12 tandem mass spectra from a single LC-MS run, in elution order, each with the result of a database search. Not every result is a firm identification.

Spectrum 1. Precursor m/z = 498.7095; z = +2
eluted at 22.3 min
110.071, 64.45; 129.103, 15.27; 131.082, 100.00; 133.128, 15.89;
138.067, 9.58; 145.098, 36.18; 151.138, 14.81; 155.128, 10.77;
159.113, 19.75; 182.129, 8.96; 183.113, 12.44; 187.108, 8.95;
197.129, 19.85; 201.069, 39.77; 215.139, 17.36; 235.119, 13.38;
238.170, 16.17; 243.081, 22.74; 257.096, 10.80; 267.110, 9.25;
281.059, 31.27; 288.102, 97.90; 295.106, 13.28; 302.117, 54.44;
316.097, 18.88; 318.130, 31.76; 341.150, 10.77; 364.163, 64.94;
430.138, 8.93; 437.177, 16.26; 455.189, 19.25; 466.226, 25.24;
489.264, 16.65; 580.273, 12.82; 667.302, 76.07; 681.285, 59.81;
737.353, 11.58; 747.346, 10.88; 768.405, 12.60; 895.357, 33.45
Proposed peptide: TC[+125.0477]SNC[+125.0477]SK[+4.0251] - probable, 90%
Fragment matches:
* 133.128 = y1-H2O
* 151.138 = y1
* 238.170 = y2
* 302.117 = a2
* 430.138 = int. C[+125.0477]SN
* 466.226 = y3
* 580.273 = y4
* 667.302 = y5
* 895.357 = y6

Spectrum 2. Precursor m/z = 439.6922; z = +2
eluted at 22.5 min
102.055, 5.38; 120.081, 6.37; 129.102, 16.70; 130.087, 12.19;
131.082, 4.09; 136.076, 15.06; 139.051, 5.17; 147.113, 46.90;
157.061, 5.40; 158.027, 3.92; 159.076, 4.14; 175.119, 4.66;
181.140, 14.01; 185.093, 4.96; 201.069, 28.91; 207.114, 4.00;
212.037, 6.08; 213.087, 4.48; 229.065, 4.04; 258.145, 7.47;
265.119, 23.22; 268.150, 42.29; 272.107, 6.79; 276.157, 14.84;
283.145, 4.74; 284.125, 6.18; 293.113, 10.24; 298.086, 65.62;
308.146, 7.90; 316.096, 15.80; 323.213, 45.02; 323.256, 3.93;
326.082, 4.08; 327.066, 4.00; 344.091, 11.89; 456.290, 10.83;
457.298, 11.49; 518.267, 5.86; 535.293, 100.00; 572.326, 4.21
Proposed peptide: C[+125.0477]DPDAAR[+6.0201] - unlikely, 30%
Fragment matches:
* 181.140 = y1
* 185.093 = int. DP-CO
* 201.069 = a1
* 213.087 = int. DP
* 268.150 = y5(2+)
* 284.125 = int. PDA
* 316.096 = a2
* 323.213 = y3
* 326.082 = b2-H2O
* 344.091 = b2
* 518.267 = y5-NH3
* 535.293 = y5

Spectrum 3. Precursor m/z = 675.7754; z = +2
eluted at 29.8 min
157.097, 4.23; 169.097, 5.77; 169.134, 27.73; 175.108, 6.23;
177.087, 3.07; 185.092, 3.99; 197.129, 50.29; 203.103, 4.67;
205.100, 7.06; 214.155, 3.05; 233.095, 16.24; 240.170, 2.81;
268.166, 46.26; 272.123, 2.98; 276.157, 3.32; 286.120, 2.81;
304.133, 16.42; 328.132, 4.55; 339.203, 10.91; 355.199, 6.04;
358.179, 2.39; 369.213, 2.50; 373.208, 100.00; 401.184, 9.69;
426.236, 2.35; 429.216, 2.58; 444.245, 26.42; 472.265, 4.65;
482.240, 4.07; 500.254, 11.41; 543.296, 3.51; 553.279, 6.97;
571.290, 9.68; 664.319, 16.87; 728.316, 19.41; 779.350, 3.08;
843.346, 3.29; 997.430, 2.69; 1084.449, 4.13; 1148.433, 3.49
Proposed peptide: TTSSMDPGDM[+15.9949]MR[+6.0201] - unlikely, 25%; or TTSSMDPGDMM[+15.9949]R[+6.0201] - unlikely, 25%
Fragment matches for the leading candidate:
* 175.108 = a2
* 185.092 = b2-H2O
* 203.103 = b2
* 272.123 = b3-H2O
* 664.319 = y6-CH4SO
* 728.316 = y6
* 779.350 = y7-CH4SO
* 843.346 = y7
* 1084.449 = y10-CH4SO
* 1148.433 = y10

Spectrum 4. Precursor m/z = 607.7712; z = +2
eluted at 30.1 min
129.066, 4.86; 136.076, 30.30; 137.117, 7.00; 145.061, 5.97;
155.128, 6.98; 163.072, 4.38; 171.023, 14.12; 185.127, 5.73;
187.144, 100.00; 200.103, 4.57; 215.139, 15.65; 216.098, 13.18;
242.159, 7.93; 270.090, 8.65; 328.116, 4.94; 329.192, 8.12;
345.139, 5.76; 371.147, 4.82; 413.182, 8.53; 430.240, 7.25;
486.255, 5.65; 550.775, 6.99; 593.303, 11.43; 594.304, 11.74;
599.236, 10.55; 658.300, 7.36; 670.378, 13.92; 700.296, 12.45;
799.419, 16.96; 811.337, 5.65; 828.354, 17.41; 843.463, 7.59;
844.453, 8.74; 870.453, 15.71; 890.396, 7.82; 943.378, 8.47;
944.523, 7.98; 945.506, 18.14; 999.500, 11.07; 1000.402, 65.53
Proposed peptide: TLGDQTGEC[+125.0477]R[+10.0083] - probable, 90%
Fragment matches:
* 185.127 = y1
* 187.144 = a2
* 215.139 = b2
* 345.139 = int. DQT
* 413.182 = y2
* 700.296 = y5
* 828.354 = y6
* 943.378 = y7
* 1000.402 = y8

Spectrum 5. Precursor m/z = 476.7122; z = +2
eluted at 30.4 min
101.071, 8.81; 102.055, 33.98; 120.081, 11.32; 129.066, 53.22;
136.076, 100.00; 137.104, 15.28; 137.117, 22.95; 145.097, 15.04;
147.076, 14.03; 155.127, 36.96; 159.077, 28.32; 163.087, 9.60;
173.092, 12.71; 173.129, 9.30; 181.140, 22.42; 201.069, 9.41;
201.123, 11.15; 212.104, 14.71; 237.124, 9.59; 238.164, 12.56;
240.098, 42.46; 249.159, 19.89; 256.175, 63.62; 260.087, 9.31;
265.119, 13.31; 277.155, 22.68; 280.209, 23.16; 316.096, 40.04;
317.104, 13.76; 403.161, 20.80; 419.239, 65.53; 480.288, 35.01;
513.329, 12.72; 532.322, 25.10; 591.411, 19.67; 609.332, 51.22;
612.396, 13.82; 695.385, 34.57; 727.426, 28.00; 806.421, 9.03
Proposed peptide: DC[+125.0477]EAEVR[+6.0201] - likely, 75%
Fragment matches:
* 102.055 = immonium E
* 181.140 = y1
* 280.209 = y2
* 316.096 = a2
* 480.288 = y4
* 609.332 = y5

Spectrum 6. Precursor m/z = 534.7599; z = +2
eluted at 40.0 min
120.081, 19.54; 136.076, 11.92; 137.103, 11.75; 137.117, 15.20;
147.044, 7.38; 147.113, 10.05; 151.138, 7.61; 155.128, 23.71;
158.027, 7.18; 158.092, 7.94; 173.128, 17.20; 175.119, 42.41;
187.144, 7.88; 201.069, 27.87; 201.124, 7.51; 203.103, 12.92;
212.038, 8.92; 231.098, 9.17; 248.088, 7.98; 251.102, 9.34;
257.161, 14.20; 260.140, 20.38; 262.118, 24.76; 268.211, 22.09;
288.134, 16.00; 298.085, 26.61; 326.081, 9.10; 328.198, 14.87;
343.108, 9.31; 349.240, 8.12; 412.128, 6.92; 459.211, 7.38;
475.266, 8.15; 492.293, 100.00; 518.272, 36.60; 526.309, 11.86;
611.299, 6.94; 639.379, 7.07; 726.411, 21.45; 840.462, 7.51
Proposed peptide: C[+125.0477]NSLEEIK[+8.0142] - probable, 90%
Fragment matches:
* 137.117 = y1-H2O
* 155.128 = y1
* 201.069 = a1
* 268.211 = y2
* 326.081 = b2-NH3
* 343.108 = b2
* 412.128 = b3-H2O
* 459.211 = int. SLEE
* 639.379 = y5
* 726.411 = y6
* 840.462 = y7

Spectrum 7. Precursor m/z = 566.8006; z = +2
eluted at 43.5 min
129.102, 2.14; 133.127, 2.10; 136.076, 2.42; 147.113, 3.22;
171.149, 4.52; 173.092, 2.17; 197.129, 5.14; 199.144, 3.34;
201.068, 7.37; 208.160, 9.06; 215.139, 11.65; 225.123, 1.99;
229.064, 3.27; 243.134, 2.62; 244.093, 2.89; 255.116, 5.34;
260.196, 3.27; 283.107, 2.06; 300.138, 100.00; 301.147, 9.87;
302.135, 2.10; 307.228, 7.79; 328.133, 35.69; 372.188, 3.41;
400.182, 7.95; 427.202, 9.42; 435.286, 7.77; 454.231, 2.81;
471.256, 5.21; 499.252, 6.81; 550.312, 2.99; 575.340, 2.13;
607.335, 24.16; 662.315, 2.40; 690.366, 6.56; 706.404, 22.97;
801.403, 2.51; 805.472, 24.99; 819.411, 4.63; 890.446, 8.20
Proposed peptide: C[+125.0477]VVVGDGAVGK[+4.0251] - probable, 90%
Fragment matches:
* 133.127 = y1-H2O
* 171.149 = int. VV-CO
* 199.144 = int. VV
* 201.068 = a1
* 208.160 = y2
* 244.093 = int. DGA
* 300.138 = a2
* 307.228 = y3
* 328.133 = b2
* 427.202 = b3
* 435.286 = y5
* 550.312 = y6
* 607.335 = y7
* 706.404 = y8
* 805.472 = y9

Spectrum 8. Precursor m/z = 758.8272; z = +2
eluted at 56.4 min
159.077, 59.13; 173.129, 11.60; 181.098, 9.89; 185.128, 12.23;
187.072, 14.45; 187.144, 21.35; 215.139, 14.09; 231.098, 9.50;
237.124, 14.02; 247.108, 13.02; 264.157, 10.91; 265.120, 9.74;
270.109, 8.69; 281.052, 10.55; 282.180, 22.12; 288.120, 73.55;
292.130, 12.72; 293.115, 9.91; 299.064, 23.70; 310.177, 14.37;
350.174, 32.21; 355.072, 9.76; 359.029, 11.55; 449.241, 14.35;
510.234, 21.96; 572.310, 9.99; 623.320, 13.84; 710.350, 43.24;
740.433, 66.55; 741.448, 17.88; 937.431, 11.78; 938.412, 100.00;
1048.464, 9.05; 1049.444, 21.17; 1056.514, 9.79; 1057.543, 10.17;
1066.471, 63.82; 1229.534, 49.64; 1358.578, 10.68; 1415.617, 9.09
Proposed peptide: TGEYQC[+125.0477]SLC[+125.0477]PR[+10.0083] - probable, 90%
Fragment matches:
* 159.077 = b2
* 185.128 = y1
* 187.072 = int. GE
* 265.120 = int. EY-CO
* 270.109 = b3-H2O
* 282.180 = y2
* 288.120 = b3
* 292.130 = int. YQ
* 293.115 = int. EY
* 510.234 = y3
* 623.320 = y4
* 710.350 = y5
* 938.412 = y6
* 1048.464 = y7-H2O
* 1049.444 = y7-NH3
* 1066.471 = y7
* 1229.534 = y8
* 1358.578 = y9

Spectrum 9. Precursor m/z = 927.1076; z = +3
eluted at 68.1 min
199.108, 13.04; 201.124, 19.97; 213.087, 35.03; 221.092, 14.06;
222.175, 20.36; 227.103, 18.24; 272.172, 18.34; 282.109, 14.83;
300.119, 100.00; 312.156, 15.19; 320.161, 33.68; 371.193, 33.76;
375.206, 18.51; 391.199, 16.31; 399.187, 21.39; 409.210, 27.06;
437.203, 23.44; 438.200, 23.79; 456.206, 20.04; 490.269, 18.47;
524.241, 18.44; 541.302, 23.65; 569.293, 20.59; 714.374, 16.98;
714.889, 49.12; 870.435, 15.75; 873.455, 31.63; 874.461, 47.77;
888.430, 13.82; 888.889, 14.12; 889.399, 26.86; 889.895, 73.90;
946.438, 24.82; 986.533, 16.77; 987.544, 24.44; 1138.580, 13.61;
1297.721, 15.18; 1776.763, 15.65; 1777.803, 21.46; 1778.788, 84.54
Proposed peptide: SPDVGLYGVIPEC[+125.0477]GETYHSDLAEAK[+4.0251] - probable, 90%
Fragment matches:
* 199.108 = int. PE-CO
* 213.087 = int. PD
* 221.092 = int. YG
* 222.175 = y2
* 227.103 = int. PE
* 282.109 = b3-H2O
* 300.119 = b3
* 312.156 = int. PDV
* 320.161 = int. YGV
* 371.193 = a4
* 391.199 = int. GLYG
* 399.187 = b4
* 438.200 = b5-H2O
* 456.206 = b5
* 541.302 = a6
* 569.293 = b6
* 870.435 = b9-H2O
* 874.461 = y8
* 889.895 = y15(2+)
* 946.438 = y16(2+)
* 1138.580 = y10
* 1778.788 = y15

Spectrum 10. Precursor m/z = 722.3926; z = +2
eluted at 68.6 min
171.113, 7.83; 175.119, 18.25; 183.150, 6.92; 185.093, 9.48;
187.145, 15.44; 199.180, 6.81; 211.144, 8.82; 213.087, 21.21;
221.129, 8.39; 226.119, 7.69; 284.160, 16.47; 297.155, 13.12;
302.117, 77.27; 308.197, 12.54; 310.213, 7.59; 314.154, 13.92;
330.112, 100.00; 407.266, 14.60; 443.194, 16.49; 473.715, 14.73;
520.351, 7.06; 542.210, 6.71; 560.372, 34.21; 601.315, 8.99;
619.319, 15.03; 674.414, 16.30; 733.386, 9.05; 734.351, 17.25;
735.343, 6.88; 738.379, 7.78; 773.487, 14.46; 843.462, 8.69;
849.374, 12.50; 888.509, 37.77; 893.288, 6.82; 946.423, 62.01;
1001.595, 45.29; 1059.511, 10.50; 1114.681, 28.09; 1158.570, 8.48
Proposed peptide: TC[+125.0477]ILDVNPQALK[+4.0251] - probable, 85%
Fragment matches:
* 226.119 = int. PQ
* 297.155 = int. PQA
* 302.117 = a2
* 330.112 = b2
* 443.194 = b3
* 560.372 = y5
* 674.414 = y6
* 773.487 = y7
* 888.509 = y8
* 1001.595 = y9
* 1114.681 = y10

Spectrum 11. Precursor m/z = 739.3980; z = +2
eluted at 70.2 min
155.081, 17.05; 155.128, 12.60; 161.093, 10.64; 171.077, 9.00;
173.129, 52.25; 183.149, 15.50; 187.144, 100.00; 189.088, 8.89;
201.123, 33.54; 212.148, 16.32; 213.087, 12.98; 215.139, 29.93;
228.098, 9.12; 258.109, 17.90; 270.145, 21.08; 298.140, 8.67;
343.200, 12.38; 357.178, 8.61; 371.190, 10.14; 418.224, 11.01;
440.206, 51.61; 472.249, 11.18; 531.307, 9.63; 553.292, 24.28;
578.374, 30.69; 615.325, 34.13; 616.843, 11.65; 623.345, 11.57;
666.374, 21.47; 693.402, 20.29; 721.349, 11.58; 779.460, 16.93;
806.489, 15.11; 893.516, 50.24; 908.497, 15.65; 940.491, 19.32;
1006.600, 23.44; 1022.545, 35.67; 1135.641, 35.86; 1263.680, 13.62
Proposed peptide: TSGPLNEILIC[+125.0477]GK[+8.0142] - probable, 90%
Fragment matches:
* 155.128 = y1
* 161.093 = a2
* 171.077 = b2-H2O
* 189.088 = b2
* 212.148 = y2
* 228.098 = b3-H2O
* 357.178 = int. LNE
* 440.206 = y3
* 553.292 = y4
* 616.843 = y10(2+)
* 666.374 = y5
* 779.460 = y6
* 908.497 = y7
* 1022.545 = y8
* 1135.641 = y9

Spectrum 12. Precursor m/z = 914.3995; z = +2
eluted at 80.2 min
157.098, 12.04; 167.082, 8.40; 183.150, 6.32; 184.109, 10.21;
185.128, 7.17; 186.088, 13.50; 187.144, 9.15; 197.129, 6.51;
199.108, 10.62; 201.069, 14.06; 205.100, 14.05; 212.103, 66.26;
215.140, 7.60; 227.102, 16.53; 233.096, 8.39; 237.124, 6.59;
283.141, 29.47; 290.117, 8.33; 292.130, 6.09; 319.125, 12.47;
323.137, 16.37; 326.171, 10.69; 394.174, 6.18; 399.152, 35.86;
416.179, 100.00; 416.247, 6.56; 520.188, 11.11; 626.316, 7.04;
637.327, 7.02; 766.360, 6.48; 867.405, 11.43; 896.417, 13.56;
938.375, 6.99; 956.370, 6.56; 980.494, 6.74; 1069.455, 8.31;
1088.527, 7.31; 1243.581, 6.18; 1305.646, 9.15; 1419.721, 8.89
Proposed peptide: TMGFC[+125.0477]YQILTEPNAD - likely, 80%
Fragment matches:
* 205.100 = a2
* 233.096 = b2
* 283.141 = int. PNA
* 290.117 = b3
* 319.125 = y3
* 399.152 = y4-NH3
* 416.179 = y4
* 520.188 = int. C[+125.0477]YQ
* 956.370 = b7
* 1069.455 = b8

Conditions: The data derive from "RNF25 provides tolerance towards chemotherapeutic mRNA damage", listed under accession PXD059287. Origin (species): Homo sapiens. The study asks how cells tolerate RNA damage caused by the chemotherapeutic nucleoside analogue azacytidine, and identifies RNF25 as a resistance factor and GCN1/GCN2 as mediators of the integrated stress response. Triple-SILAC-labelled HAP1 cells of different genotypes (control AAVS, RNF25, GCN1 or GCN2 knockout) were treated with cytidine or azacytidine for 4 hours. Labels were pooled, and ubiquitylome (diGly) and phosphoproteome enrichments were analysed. Sample details: strain: HAP1; material: cells; dose: 5 µM; time: 4 hours; extract: diGly (ubiquitin remnant) peptide enrichment. The sample was digested using trypsin. The measurements used Q Exactive Plus as the mass spectrometer and HCD for fragmentation.